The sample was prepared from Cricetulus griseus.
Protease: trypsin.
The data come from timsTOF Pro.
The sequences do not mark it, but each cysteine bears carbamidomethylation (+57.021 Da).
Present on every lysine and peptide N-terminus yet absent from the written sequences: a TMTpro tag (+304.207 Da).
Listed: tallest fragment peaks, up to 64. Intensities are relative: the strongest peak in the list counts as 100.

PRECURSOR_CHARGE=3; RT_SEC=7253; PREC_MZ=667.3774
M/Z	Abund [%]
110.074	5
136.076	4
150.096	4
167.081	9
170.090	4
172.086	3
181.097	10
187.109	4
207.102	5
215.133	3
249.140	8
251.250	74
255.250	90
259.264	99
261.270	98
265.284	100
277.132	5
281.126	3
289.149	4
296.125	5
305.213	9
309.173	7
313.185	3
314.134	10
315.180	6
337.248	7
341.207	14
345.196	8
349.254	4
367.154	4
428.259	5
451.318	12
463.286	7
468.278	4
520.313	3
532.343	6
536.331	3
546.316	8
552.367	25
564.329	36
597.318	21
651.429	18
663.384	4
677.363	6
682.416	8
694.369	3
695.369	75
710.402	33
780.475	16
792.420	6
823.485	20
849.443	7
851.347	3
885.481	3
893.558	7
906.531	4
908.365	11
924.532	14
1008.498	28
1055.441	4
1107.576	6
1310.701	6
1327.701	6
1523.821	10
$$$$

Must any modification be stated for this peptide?
None to report.

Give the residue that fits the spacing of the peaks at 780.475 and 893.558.
Gap: 113.083 | Match: leucine or isoleucine (L/I) | Residue mass: 113.084

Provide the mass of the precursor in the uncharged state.
(m/z − 1.00728) × 3 = 1999.110 Da.

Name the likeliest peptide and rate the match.
SATMPTDVLEVTK
Reliability: confident
Runners-up: none in contention

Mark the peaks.
internal PTD-H2O at 296.125 | intact tag at 305.213 | internal PTD at 314.134 | y1 at 451.318 | b2 at 463.286 | a3 at 536.331 | b3-H2O at 546.316 | y2 at 552.367 | b3 at 564.329 | y3 at 651.429 | b4-H2O at 677.363 | b4 at 695.369 | y4 at 780.475 | b5 at 792.420 | y5 at 893.558 | b7 at 1008.498